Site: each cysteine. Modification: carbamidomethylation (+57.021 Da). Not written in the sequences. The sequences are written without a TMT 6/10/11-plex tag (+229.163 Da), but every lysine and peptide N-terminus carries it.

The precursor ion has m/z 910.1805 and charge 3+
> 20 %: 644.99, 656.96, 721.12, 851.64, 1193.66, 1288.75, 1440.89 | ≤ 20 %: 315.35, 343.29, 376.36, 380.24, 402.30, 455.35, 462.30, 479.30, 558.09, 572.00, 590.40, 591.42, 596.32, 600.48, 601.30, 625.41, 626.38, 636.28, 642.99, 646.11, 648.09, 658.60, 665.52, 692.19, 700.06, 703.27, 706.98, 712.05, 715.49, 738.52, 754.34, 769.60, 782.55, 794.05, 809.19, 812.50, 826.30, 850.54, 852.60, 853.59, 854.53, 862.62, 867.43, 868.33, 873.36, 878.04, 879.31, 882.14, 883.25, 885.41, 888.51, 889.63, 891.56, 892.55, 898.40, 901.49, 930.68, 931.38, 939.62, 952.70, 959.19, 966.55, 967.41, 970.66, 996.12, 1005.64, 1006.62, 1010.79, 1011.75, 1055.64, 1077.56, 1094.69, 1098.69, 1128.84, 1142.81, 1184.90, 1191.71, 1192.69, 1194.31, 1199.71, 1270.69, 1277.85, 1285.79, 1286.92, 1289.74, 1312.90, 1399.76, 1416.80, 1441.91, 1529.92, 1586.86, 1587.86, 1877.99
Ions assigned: 315.35 a1; 343.29 b1; 402.30 y4; 572.00 b9²⁺; 596.32 y13²⁺; 600.48 b10²⁺; 625.41 b4; 644.99 y14²⁺; 656.96 b11²⁺; 712.05 b12-H2O²⁺; 715.49 y8; 721.12 b12²⁺; 738.52 b5; 769.60 b13²⁺; 794.05 y17²⁺; 812.50 y9; 851.64 b6; 852.60 b6 M+1; 862.62 y18²⁺; 882.14 b15²⁺; 939.62 y20²⁺; 959.19 b17²⁺; 966.55 y11; 967.41 y11 M+1; 996.12 y21²⁺; 1005.64 b8; 1006.62 b8 M+1; 1094.69 y12; 1128.84 b21²⁺; 1142.81 b9; 1191.71 y13; 1193.66 y25²⁺; 1199.71 b10; 1277.85 b25²⁺; 1288.75 y14; 1289.74 y14 M+1; 1312.90 b11; 1399.76 y15-NH3; 1416.80 y15; 1440.89 b12; 1441.91 b12 M+1; 1529.92 y16; 1586.86 y17; 1587.86 y17 M+1; 1877.99 y20
Match: LPGQLLPGHGLQPPQGPPGGQAGGLR
ID confidence: 0.99
Modifications: only the fixed ones | Chemical formula: C119[13C]4H199N36[15N]O33 | Share of listed intensity explained: 77% | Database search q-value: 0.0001 | Protein match: Histone-lysine N-methyltransferase 2D (KMT2D, O14686) | Residues: 3631-3656 | Taxon: Homo sapiens | Neutral mass: 2727.520 Da | Stretches of unproven order: P2-Q4, P7-G8, G16-P17, G19-Q21, G23-L25

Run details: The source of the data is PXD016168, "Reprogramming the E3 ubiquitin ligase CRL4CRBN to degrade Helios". Organism(s): Homo sapiens. The sample: run type: fraction series; strain: Jurkat; material: cells; health: T-cell acute lymphoblastic leukemia cell line; time: 4 hours; tmt channels: vehicle (DMSO) x3, ALV1 1 µM, ALV2 1 µM; fraction: 11. Protein digestion was performed with trypsin. Fragmentation was carried out by CID, with Orbitrap Fusion Lumos as the instrument. Fragments were measured at unit resolution, so match them within 0.5 m/z.